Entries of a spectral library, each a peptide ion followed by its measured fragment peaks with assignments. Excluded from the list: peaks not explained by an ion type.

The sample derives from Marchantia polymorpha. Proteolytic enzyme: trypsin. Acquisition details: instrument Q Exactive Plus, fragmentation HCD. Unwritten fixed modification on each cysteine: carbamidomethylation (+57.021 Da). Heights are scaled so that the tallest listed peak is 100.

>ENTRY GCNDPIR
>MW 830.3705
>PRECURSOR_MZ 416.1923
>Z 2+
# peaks
112.087/3 = R-NH3 immonium;
133.043/5 = C(cam) immonium;
158.092/3 = y1-NH3;
175.119/35 = y1;
183.149/3 = PI-CO internal;
190.064/16 = a2;
211.144/2 = PI internal;
218.059/31 = b2;
230.077/2 = ND internal;
275.079/2 = CN internal;
288.202/6 = y2;
332.102/2 = b3;
367.244/3 = y3-H2O;
368.228/4 = y3-NH3;
379.167/5 = y6-NH3^2;
385.255/100 = y3;
387.680/4 = y6^2;
390.108/2 = CND internal;
407.674/2 = prec-NH3^2;
447.126/2 = b4;
483.258/2 = y4-NH3;
500.282/15 = y4;
597.300/14 = y5-NH3;
614.325/67 = y5
//
Probability correct: 0.99

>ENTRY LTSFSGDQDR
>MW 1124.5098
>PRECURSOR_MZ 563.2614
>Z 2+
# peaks
101.071/12 = Q immonium;
120.081/29 = F immonium;
158.093/11 = y1-NH3;
175.119/100 = y1;
187.143/47 = a2;
197.128/21 = b2-H2O;
215.139/28 = b2;
273.118/25 = y2-NH3;
284.159/22 = b3-H2O;
403.667/10 = y7-H2O^2;
418.205/20 = y3;
533.236/20 = y4;
554.254/60 = prec-H2O^2;
590.250/25 = y5;
677.288/57 = y6;
824.345/31 = y7;
911.391/92 = y8;
1012.431/12 = y9
//
Probability correct: 0.99

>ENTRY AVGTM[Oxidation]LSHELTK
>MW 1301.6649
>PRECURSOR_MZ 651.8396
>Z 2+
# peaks
102.055/5 = E immonium;
110.071/13 = H immonium;
129.102/32 = y1-H2O;
130.086/18 = y1-NH3;
131.082/3 = GT-CO internal;
143.118/100 = a2;
147.113/39 = y1;
153.102/9 = b2-H2O;
157.097/6 = VG internal;
159.076/5 = GT internal;
171.113/48 = b2;
197.103/6 = SH-CO internal;
201.123/4 = LS internal;
225.098/36 = SH internal;
228.134/13 = b3;
230.151/9 = y2-H2O;
248.160/30 = y2;
258.143/4 = VGT internal;
306.113/4 = GTM[Oxidation] internal;
311.171/5 = b4-H2O;
329.182/8 = b4;
361.244/11 = y3;
455.751/5 = y8-CH4SO^2;
467.225/4 = LSHE internal;
471.717/3 = b9^2;
487.750/15 = y8^2;
490.291/9 = y4;
506.279/7 = y9-CH4SO^2;
528.267/5 = b10^2;
529.271/6 = y9-H2O^2;
534.787/33 = y10-CH4SO^2;
538.276/23 = y9^2;
557.780/32 = y10-H2O^2;
566.787/73 = y10^2;
584.321/8 = y11-CH4SO^2;
607.315/7 = y11-H2O^2;
616.321/19 = y11^2;
619.841/45 = prec-CH4SO^2;
627.347/14 = y5;
642.834/18 = prec-H2O^2;
714.378/38 = y6;
827.463/25 = y7;
878.441/3 = b9-CH4SO;
942.435/8 = b9;
974.497/19 = y8;
991.520/6 = b10-CH4SO;
1055.516/8 = b10;
1068.567/26 = y10-CH4SO;
1114.552/7 = y10-H2O;
1132.564/41 = y10;
1138.547/4 = b11-H2O
//
Probability correct: 0.99

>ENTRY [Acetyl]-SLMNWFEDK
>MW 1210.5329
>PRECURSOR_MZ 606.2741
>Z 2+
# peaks
102.055/4 = a1;
104.053/55 = M immonium;
120.080/8 = F immonium;
129.102/14 = y1-H2O;
130.050/6 = b1;
130.086/8 = y1-NH3;
147.112/22 = y1;
159.091/10 = W immonium;
215.138/2 = a2;
217.136/26 = LM-CO internal;
225.122/96 = b2-H2O;
243.133/47 = b2;
244.127/6 = y2-H2O;
245.109/2 = y2-NH3;
245.131/8 = LM internal;
246.089/18 = MN internal;
249.121/2 = FE-CO internal;
262.138/45 = y2;
273.133/14 = NW-CO internal;
277.116/3 = FE internal;
301.128/19 = NW internal;
306.158/5 = WF-CO internal;
334.152/6 = WF internal;
346.176/5 = a3;
359.173/10 = LMN internal;
373.170/25 = y3-H2O;
391.180/31 = y3;
392.143/3 = FED internal;
411.170/2 = y6-NH3^2;
432.167/9 = MNW internal;
448.197/12 = NWF internal;
463.194/3 = WFE internal;
476.696/7 = y7-NH3^2;
488.215/5 = b4;
520.238/2 = y4-H2O;
533.234/5 = y8-NH3^2;
538.248/57 = y4;
577.235/4 = NWFE internal;
578.223/6 = WFED internal;
597.758/9 = prec-NH3^2;
656.276/2 = b5-H2O;
707.296/2 = y5-NH3;
724.326/50 = y5;
820.359/3 = y6-H2O;
821.340/22 = y6-NH3;
838.368/100 = y6;
952.379/11 = y7-NH3;
969.408/61 = y7;
1048.395/2 = b8-NH3;
1082.496/6 = y8
//
Probability correct: 0.99